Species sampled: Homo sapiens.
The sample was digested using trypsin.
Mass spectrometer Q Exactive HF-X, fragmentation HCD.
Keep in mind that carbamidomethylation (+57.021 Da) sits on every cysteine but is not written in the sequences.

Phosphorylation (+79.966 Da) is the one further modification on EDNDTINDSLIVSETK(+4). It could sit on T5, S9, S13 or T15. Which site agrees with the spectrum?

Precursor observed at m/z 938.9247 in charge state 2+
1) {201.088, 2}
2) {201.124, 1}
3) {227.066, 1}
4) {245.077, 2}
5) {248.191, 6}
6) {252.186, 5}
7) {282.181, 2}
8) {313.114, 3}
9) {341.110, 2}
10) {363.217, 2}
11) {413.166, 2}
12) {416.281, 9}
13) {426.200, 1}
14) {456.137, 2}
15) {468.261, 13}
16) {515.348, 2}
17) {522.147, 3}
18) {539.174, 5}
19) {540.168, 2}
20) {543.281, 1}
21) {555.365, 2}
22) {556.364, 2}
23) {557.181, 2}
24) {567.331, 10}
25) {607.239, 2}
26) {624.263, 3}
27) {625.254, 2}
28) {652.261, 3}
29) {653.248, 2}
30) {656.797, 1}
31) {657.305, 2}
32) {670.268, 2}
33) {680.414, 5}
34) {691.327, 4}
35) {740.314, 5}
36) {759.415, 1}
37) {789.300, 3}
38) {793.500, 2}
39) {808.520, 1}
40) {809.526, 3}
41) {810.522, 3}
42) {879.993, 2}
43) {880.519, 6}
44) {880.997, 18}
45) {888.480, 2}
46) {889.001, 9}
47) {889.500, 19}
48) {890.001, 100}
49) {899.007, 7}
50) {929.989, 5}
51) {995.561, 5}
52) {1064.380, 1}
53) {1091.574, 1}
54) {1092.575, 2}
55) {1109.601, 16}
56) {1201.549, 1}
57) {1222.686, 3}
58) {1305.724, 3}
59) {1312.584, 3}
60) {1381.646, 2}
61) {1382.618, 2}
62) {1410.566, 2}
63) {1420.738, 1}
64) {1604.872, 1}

On the basis of y9 at 995.561, y10 at 1109.601 and y11 at 1222.686, the site that fits is T5, not S9. It is T5, and not S13, that fits y4 at 468.261, y5 at 567.331 and y10 at 1109.601. The site that agrees with y4 at 468.261, y5 at 567.331 and y10 at 1109.601 is T5 and not T15. The residue carrying it is T5: EDNDT(ph)INDSLIVSETK(+4).

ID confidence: very strong, 99%
Fragment assignments: [(1109.601, "y10"), (468.261, "y4"), (567.331, "y5"), (680.414, "y6"), (252.186, "y2"), (995.561, "y9"), (1305.724, "y12-H3PO4"), (1222.686, "y11"), (670.268, "b6-H3PO4"), (341.110, "b3-H2O"), (557.181, "b5-H3PO4"), (793.500, "y7"), (456.137, "b4-H2O"), (1092.575, "y10-NH3"), (363.217, "y3-H2O"), (245.077, "b2"), (1420.738, "y13-H3PO4"), (227.066, "b2-H2O")]